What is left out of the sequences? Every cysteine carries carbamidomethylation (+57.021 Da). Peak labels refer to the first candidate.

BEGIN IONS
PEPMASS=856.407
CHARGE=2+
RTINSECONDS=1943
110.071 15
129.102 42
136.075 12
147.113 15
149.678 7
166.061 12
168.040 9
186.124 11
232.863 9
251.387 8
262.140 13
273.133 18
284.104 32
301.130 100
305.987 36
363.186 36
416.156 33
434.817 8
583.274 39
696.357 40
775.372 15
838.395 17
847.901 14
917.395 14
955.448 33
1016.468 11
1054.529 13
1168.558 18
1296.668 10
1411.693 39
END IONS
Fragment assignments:
y1 +K 147.113
y2 +D 262.140
y3 +T 363.186
y5 +GY 583.274
y6 +L 696.357
y8 +CV 955.448
y9 +V 1054.529
y10 +N 1168.558
y11 +K 1296.668
y12 +D 1411.693
b2 +YH 301.130
b3 +D 416.156
b7 917.395
b8 +V 1016.468
y1-H2O 129.102
a2 273.133
precursor-NH3++ 847.901
imm H 110.071
imm Y 136.075
Shortlist:
  YHDKNVCVLGYTDK | 0.99
Calculated mass: 1710.8036 Da
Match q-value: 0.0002
Protein: Glycosyl transferase (CD630_00190, Q18CA1)
Location: 283-296
Protein's organism: Clostridioides difficile
Precursor neutral mass: 1710.799 Da
Order not shown by the fragments: Y1-H2, G10-Y11

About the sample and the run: Species: Clostridioides difficile 630. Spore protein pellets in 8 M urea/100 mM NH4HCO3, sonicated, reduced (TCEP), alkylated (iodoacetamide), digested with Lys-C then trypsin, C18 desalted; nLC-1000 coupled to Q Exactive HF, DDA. Recorded for this sample: strain: 630; material: spores; extract: total spore proteins, urea 8 M. The enzyme used for digestion was trypsin. The peptide ions were fragmented by HCD; the mass spectrometer was Q Exactive HF.